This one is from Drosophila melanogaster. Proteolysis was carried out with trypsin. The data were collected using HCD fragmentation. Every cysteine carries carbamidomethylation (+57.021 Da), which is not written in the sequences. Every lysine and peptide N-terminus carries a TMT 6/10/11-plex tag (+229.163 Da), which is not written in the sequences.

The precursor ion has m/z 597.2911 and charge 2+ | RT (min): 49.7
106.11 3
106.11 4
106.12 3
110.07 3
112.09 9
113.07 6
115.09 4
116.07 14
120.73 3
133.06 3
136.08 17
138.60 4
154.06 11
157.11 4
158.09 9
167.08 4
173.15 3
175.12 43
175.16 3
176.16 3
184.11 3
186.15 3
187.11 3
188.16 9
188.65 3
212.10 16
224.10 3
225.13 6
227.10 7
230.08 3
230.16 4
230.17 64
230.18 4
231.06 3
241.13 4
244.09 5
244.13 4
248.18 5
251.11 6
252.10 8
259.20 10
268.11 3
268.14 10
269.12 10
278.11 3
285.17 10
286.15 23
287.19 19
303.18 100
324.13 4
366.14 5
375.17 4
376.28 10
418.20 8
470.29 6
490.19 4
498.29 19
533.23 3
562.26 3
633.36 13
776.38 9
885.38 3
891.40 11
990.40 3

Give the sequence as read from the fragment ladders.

With m/z 597.2911 and charge 2+, the precursor has a neutral mass of 1192.568 Da.

The y series is read from the C-terminus and starts from water plus a proton (19.018):
y1 175.12: +156.10 = R
y2 303.18: +128.06 = Q
y3 418.20: +115.02 = D
y4 533.23: +115.03 = D
Whole peptide (MH+) minus the last y ion: 660.34 = residues not identified by this step

We read the b series from the N-terminus, starting from a proton (1.007):
b1 287.19: +286.18 = G with the terminal +229.16
b3 498.29: +211.10 = perhaps N + P (order unknown)
b5 776.38: +278.09 = perhaps D + Y, or F + M, or M + M(+15.99) (order unknown)
b6 891.40: +115.02 = D
Step from the final b ion to the whole peptide (MH+ - H2O): 284.16 = perhaps Q + R (order unknown)

Between the cleavages of b 498.29 and y 533.23, by the precursor mass: 163.06 = Y

From these steps alone: G(211.10 Da)YDDQR.

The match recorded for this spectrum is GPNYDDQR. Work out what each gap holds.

Gap 211.10 -> PN (211.096)
Calculated mass 1192.568 Da; observed 1192.568 Da.

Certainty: 0.99
Fragment annotation: 175.12 (y1+) | 303.18 (y2+) | 418.20 (y3+) | 533.23 (y4+) | 287.19 (b1+) | 498.29 (b3+) | 776.38 (b5+) | 891.40 (b6+) | 157.11 (y1-H2O+) | 158.09 (y1-NH3+) | 285.17 (y2-H2O+) | 286.15 (y2-NH3+) | 259.20 (a1+) | 470.29 (a3+) | 184.11 (internal PN-CO) | 212.10 (internal PN) | 231.06 (internal DD) | 244.09 (internal DQ) | 278.11 (internal NY) | 375.17 (internal PNY) | 490.19 (internal PNYD) | 112.09 (immonium R-NH3) | 136.08 (immonium Y) | 230.17 (tag ion)